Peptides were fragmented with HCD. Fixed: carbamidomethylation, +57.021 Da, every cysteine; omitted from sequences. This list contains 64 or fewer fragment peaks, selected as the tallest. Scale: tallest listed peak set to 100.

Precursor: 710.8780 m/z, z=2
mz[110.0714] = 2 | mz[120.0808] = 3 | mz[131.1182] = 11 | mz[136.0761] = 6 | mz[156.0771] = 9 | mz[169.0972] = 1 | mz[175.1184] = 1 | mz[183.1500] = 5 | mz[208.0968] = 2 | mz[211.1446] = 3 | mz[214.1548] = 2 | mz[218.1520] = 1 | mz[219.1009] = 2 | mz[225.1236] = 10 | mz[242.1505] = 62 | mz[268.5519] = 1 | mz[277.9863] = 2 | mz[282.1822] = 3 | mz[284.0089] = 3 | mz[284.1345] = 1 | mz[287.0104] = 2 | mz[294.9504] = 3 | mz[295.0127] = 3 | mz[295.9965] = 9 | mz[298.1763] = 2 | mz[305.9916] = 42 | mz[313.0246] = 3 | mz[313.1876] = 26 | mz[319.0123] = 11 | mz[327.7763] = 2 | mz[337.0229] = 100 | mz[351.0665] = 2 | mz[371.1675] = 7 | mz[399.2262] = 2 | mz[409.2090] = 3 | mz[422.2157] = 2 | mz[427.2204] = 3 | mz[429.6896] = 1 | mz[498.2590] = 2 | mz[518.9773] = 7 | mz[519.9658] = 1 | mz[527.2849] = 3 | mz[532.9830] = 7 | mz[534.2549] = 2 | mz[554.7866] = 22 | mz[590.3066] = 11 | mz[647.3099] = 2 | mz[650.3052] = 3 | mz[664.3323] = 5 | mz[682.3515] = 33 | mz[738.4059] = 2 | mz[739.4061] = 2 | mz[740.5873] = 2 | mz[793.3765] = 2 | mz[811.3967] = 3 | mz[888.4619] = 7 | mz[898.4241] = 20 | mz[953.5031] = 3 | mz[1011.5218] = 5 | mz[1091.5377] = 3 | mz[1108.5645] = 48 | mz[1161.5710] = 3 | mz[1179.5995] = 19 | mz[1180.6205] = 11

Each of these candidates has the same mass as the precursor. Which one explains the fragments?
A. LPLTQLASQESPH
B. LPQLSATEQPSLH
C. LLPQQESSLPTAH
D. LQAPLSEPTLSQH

LQAPLSEPTLSQH, option D.

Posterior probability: 0.99
Peaks accounted for: {"110.0714": "H immonium", "156.0771": "y1", "169.0972": "int. AP", "183.1500": "int. PL-CO", "211.1446": "int. PL", "214.1548": "a2", "225.1236": "b2-NH3", "242.1505": "b2", "282.1822": "int. APL", "284.1345": "y2", "298.1763": "int. PLS", "313.1876": "b3", "371.1675": "y3", "399.2262": "int. PTLS", "427.2204": "int. PLSE", "527.2849": "int. PTLSQ", "554.7866": "y10(2+)", "590.3066": "y11(2+)", "682.3515": "y6", "739.4061": "b7", "793.3765": "y7-H2O", "811.3967": "y7", "898.4241": "y8", "1011.5218": "y9", "1091.5377": "y10-NH3", "1108.5645": "y10", "1179.5995": "y11"}